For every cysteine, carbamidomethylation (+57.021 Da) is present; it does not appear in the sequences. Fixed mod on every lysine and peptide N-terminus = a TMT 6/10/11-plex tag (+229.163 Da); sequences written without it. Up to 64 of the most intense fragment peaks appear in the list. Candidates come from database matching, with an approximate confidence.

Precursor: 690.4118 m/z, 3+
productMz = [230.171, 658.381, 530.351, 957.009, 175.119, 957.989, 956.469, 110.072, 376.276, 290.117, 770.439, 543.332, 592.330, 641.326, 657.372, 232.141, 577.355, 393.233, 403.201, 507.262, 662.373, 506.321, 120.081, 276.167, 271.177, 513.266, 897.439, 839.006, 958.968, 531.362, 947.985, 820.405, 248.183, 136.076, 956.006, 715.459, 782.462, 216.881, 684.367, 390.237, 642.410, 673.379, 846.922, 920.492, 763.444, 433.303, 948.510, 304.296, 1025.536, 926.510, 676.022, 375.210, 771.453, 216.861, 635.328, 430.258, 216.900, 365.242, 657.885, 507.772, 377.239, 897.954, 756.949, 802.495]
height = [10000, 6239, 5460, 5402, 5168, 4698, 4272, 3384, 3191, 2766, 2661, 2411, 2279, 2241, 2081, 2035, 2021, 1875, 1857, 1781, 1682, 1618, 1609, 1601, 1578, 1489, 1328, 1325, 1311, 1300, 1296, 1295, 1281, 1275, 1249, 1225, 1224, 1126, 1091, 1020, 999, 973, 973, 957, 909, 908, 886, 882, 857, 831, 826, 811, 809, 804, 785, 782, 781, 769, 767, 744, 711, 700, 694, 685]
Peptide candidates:
1. YIAWYQQKPGK | 0.50
2. YLAWYQQKPGK | 0.50
Observed mass: 2068.214 Da
What each peak is under the best match: 376.28 (y1), 433.30 (y2), 530.35 (y3), 782.46 (y9²⁺), 839.01 (y10²⁺), 393.23 (b1), 506.32 (b2), 577.36 (b3), 763.44 (b4), 926.51 (b5), 770.44 (b8²⁺), 365.24 (a1), 136.08 (Imm-Y), 230.17 (cleaved tag)

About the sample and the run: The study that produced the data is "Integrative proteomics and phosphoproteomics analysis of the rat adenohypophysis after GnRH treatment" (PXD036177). In terms of species, the sample is from Rattus norvegicus. Recorded for this sample: material: adenohypophysis; multiplexed conditions: negative control and GnRH (gonadorelin) treated. The proteins had been digested by trypsin. Run on Q Exactive HF, fragmented with HCD.